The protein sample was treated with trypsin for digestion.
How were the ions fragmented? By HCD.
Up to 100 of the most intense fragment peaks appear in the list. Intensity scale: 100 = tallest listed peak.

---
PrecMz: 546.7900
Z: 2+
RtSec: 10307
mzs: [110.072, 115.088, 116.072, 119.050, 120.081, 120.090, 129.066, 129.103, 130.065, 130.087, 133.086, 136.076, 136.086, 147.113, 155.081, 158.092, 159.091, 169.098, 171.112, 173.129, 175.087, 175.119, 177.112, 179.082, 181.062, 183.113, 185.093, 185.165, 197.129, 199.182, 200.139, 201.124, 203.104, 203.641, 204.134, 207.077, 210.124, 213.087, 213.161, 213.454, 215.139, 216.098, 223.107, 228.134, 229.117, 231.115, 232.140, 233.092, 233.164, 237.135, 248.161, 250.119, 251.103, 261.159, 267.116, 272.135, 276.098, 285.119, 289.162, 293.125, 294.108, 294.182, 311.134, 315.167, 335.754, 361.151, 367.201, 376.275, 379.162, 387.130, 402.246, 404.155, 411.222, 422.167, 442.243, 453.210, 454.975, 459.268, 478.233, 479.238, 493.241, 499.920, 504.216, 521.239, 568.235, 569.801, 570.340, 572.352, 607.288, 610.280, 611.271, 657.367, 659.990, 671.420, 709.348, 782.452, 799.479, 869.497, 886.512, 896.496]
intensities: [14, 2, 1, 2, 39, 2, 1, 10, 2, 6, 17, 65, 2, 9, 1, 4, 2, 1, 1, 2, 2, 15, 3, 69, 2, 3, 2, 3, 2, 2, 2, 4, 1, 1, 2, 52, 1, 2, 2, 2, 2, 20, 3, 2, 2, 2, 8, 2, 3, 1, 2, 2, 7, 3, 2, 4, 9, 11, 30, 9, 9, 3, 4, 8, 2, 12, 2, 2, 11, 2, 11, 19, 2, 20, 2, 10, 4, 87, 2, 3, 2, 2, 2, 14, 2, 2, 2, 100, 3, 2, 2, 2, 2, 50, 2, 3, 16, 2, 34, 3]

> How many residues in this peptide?
Residue count: 10.

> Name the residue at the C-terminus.
Arginine, written R.

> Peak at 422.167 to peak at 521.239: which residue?
The gap is 99.072, which matches valine (V), residue mass 99.068.

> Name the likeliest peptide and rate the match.
[Carbamyl]-YSQVLGLGGR (prob. 90%)

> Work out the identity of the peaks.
{"y6": 572.352, "y5": 459.268, "a1": 179.082, "imm(Y)": 136.076, "b1": 207.077, "y7": 671.420, "y9": 886.512, "y3": 289.162, "internal SQ": 216.098, "b3": 422.167, "b3-H2O": 404.155, "y8": 799.479, "y1": 175.119, "b4": 521.239, "y4": 402.246, "b2": 294.108, "b2-H2O": 276.098, "internal SQV": 315.167, "y2": 232.140, "y3-NH3": 272.135, "y1-NH3": 158.092, "y8-NH3": 782.452, "internal VL-CO": 185.165, "a4": 493.241, "internal VL": 213.161, "y5-NH3": 442.243, "internal QV-CO": 200.139, "internal QV": 228.134, "internal LG": 171.112}